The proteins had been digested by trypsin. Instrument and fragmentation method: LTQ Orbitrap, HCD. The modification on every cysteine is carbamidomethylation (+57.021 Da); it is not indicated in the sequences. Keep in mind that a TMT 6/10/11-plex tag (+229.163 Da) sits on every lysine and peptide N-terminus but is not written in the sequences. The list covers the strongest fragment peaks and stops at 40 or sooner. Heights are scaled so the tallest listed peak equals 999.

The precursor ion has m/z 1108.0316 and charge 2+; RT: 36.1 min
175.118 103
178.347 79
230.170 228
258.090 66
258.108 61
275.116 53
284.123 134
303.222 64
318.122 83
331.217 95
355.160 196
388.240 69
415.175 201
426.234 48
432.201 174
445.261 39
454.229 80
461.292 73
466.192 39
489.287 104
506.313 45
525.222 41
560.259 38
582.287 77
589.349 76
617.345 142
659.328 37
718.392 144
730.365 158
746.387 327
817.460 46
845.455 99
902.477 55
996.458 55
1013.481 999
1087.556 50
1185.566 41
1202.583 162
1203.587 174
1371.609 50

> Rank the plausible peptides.
TGTQEVGGQDPGEAVQPCR
How sure: 99%
Alternative assignments: n/a

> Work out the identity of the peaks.
m/z 175.12: y1
m/z 230.17: whole tag
m/z 258.09: internal PC
m/z 258.11: internal QE
m/z 284.12: internal PGE
m/z 303.22: a1
m/z 318.12: y2-NH3
m/z 331.22: b1
m/z 355.16: internal PGEA
m/z 388.24: b2
m/z 415.18: y3-NH3
m/z 432.20: y3
m/z 454.23: internal PGEAV
m/z 461.29: a3
m/z 489.29: b3
m/z 560.26: y4
m/z 582.29: internal PGEAVQ
m/z 589.35: a4
m/z 617.35: b4
m/z 659.33: y5
m/z 718.39: a5
m/z 730.37: y6
m/z 746.39: b5
m/z 817.46: a6
m/z 845.46: b6
m/z 902.48: b7
m/z 996.46: y9-NH3
m/z 1013.48: y9
m/z 1087.56: b9
m/z 1185.57: b10-NH3
m/z 1202.58: b10
m/z 1203.59: b10 13C

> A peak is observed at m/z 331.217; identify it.
The peak at m/z 331.217 is assigned to b1, which represents the first residue (T), charge 1+.

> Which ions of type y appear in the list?
y1, y3, y4, y5, y6 and y9.

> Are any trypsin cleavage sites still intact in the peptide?
Missed cleavages: none.